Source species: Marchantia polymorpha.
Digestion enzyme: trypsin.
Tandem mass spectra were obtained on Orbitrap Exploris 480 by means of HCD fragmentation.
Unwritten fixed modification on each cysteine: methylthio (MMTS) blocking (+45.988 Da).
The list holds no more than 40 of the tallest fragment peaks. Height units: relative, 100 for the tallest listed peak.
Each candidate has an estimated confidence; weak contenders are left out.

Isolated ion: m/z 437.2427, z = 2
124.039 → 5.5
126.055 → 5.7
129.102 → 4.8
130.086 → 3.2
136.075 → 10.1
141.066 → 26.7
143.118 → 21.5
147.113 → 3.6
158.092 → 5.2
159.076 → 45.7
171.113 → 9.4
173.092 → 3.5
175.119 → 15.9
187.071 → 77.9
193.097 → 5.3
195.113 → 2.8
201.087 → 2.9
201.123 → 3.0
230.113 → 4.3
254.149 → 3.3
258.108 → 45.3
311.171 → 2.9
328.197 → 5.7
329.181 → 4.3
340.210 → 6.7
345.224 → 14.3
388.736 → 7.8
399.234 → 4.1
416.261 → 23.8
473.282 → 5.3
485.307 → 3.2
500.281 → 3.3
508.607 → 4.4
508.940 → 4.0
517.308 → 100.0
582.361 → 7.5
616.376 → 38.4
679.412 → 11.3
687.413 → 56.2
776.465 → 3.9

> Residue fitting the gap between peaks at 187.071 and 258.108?
The difference is 71.037, which corresponds to alanine (A), residue mass 71.037.

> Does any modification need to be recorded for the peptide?
No modification to report.

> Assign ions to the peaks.
175.119	y1 +R
345.224	y3 +GL
416.261	y4 +A
517.308	y5 +T
616.376	y6 +V
687.413	y7 +A
187.071	b2 +GE
258.108	b3 +A
158.092	y1-NH3
328.197	y3-NH3
399.234	y4-NH3
500.281	y5-NH3
159.076	a2
230.113	a3
143.118	internal-AV-CO
171.113	internal-AV
173.092	internal-TA
201.087	internal-EA
201.123	internal-VT
329.181	internal-VTAG

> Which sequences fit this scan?
GEAVTAGLR - 99%

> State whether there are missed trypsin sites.
The peptide contains none.

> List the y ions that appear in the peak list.
y1, y3, y4, y5, y6 and y7.